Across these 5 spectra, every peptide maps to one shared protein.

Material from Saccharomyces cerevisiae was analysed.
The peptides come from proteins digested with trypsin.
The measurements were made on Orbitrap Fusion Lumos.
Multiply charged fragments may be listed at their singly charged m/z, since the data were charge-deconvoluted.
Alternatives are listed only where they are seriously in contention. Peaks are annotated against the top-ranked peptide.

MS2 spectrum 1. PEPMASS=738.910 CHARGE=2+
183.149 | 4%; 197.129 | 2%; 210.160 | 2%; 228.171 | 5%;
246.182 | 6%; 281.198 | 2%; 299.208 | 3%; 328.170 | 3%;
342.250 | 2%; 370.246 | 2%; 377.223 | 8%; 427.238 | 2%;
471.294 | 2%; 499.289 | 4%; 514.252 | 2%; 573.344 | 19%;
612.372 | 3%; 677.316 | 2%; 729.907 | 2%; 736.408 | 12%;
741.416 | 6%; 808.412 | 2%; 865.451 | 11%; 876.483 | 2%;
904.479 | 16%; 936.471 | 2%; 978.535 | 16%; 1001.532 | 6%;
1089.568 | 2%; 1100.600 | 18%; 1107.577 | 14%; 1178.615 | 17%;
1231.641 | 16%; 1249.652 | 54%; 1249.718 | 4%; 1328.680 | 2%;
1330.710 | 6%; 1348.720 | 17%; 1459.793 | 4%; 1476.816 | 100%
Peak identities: [(246.182, "y(2)"), (377.223, "y(3)"), (573.344, "y(5)"), (736.408, "y(6)"), (865.451, "y(7)"), (978.535, "y(8)"), (1107.577, "y(9)"), (1178.615, "y(10)"), (1249.652, "y(11)"), (1348.720, "y(12)"), (228.171, "b(2)"), (299.208, "b(3)"), (370.246, "b(4)"), (499.289, "b(5)"), (612.372, "b(6)"), (741.416, "b(7)"), (904.479, "b(8)"), (1001.532, "b(9)"), (1100.600, "b(10)"), (1231.641, "b(11)"), (1330.710, "b(12)"), (1089.568, "y(9)-H2O"), (210.160, "b(2)-H2O"), (281.198, "b(3)-H2O"), (342.250, "a(4)"), (471.294, "a(5)"), (876.483, "a(8)"), (729.907, "parent-H2O++"), (1476.816, "parent"), (197.129, "int. PV"), (328.170, "int. PVM"), (427.238, "int. PVMV")]
Assignment: KVAAELEYPVMVK
Estimated confidence: secure

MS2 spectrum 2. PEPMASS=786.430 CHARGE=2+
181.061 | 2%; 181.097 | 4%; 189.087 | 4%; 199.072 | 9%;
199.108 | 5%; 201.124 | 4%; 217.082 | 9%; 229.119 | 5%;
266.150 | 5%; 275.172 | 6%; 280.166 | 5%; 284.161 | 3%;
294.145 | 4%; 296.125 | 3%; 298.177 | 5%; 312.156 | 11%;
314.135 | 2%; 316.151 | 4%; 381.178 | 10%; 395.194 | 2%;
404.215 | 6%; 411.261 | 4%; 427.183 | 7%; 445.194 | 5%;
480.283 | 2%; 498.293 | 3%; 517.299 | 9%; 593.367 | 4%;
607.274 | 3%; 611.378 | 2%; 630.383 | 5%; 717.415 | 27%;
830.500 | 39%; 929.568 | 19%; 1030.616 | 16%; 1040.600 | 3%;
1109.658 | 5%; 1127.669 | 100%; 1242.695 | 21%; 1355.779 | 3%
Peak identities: [(275.172, "y(3)"), (404.215, "y(4)"), (517.299, "y(5)"), (630.383, "y(6)"), (717.415, "y(7)"), (830.500, "y(8)"), (929.568, "y(9)"), (1030.616, "y(10)"), (1127.669, "y(11)"), (1242.695, "y(12)"), (1355.779, "y(13)"), (217.082, "b(2)"), (445.194, "b(4)"), (201.124, "y(2)-NH3"), (1109.658, "y(11)-H2O"), (199.072, "b(2)-H2O"), (312.156, "b(3)-H2O"), (427.183, "b(4)-H2O"), (189.087, "a(2)"), (181.097, "int. PT-H2O"), (199.108, "int. PT"), (229.119, "int. LD"), (280.166, "int. PTV-H2O"), (296.125, "int. DPT-H2O"), (298.177, "int. PTV"), (314.135, "int. DPT"), (316.151, "int. SLD"), (411.261, "int. PTVI"), (498.293, "int. PTVIS"), (611.378, "int. PTVISI")]
Assignment: ESLDPTVISIIEGAK
Estimated confidence: secure

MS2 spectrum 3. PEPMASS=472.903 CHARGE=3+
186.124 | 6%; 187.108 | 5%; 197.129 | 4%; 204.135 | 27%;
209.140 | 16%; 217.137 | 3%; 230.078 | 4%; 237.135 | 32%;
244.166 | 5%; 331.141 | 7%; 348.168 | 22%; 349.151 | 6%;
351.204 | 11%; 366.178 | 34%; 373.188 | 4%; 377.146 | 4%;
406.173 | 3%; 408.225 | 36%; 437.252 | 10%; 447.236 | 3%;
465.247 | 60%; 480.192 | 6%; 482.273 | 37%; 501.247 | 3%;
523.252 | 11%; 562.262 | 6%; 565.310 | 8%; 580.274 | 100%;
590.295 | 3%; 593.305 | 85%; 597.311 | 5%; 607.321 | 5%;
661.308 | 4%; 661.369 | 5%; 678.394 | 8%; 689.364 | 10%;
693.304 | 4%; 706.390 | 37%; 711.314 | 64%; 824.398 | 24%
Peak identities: [(204.135, "y(2)"), (351.204, "y(3)"), (408.225, "y(4)"), (523.252, "y(5)"), (580.274, "y(6)"), (711.314, "y(7)"), (824.398, "y(8)"), (237.135, "b(2)"), (366.178, "b(3)"), (465.247, "b(4)"), (593.305, "b(5)"), (706.390, "b(6)"), (186.124, "y(2)-H2O"), (187.108, "y(2)-NH3"), (562.262, "y(6)-H2O"), (693.304, "y(7)-H2O"), (348.168, "b(3)-H2O"), (447.236, "b(4)-H2O"), (689.364, "b(6)-NH3"), (209.140, "a(2)"), (437.252, "a(4)"), (565.310, "a(5)"), (678.394, "a(6)"), (230.078, "int. GDG"), (373.188, "int. QLM"), (377.146, "int. GDGF")]
Assignment: HVEVQLMGDGFGK
Estimated confidence: secure

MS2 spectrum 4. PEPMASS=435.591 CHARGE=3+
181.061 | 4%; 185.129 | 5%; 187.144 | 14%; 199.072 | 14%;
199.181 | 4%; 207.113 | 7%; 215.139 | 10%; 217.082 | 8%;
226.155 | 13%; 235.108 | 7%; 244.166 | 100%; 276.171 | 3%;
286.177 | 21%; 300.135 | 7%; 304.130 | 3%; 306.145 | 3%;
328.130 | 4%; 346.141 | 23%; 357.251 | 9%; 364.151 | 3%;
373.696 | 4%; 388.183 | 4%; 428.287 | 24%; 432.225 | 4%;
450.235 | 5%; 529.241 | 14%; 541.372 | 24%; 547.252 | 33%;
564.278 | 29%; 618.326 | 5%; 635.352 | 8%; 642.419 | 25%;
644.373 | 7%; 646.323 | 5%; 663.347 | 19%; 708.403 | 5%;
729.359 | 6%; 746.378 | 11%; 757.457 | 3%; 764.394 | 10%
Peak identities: [(244.166, "y(2)"), (357.251, "y(3)"), (428.287, "y(4)"), (541.372, "y(5)"), (642.419, "y(6)"), (276.171, "b(2)"), (450.235, "b(4)"), (564.278, "b(5)"), (663.347, "b(6)"), (764.394, "b(7)"), (226.155, "y(2)-H2O"), (432.225, "b(4)-H2O"), (547.252, "b(5)-NH3"), (646.323, "b(6)-NH3"), (746.378, "b(7)-H2O"), (373.696, "b(7)-H2O++"), (635.352, "a(6)"), (185.129, "int. IA"), (187.144, "int. TI-CO"), (207.113, "int. FS-CO"), (215.139, "int. TI"), (235.108, "int. FS"), (286.177, "int. TIA"), (388.183, "int. SSNV")]
Assignment: KFSSNVTIAIPK
Estimated confidence: secure

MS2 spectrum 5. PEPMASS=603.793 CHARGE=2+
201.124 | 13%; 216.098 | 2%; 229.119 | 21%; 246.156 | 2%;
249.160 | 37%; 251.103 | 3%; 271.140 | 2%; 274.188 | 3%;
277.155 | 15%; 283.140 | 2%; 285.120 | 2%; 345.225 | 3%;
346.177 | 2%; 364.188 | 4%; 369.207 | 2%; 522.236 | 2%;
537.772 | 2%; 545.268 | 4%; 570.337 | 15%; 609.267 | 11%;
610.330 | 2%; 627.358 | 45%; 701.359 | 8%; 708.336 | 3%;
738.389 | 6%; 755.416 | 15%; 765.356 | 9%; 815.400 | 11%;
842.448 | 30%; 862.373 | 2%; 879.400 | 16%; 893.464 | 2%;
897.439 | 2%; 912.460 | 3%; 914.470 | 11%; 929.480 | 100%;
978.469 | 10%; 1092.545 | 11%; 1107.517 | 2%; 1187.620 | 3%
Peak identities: [(246.156, "y(2)"), (522.236, "y(4)"), (609.267, "y(5)"), (708.336, "y(6)"), (765.356, "y(7)"), (879.400, "y(8)"), (978.469, "y(9)"), (1107.517, "y(10)"), (229.119, "b(2)"), (545.268, "y(5)-CH4SO"), (701.359, "y(7)-CH4SO"), (815.400, "y(8)-CH4SO"), (862.373, "y(8)-NH3"), (914.470, "y(9)-CH4SO"), (201.124, "a(2)"), (271.140, "int. VNG")]
Assignment: VEVNGVSM[+15.9949]EAR
Estimated confidence: secure

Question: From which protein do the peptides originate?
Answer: Urea amidolyase (DUR1,2, P32528).